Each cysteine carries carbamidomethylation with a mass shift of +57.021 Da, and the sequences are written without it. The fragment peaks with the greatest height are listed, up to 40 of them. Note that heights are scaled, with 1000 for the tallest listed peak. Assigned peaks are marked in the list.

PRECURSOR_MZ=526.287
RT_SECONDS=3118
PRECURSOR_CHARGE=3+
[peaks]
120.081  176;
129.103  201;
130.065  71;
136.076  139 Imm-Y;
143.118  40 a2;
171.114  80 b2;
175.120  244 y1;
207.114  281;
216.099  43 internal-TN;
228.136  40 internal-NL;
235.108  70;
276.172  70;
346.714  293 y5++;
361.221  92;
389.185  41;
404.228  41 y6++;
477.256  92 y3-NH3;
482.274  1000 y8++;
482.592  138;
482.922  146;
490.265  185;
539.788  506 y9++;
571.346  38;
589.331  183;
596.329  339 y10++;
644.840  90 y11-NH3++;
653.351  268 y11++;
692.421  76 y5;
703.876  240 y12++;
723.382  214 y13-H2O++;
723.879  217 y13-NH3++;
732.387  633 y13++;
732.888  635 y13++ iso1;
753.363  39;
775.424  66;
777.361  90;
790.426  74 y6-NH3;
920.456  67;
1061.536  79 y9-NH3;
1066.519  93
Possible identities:
1. LGTNLDGVDVVYRR - 99%
Modifications: none; Formula: C68H113N21O22; Calculated mass: 1575.8369 Da; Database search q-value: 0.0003; Neutral mass: 1575.839 Da; Order not shown by the fragments: G7-V8, V10-R13

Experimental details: Digested with trypsin. Fragmentation was carried out by HCD, with Q Exactive as the instrument.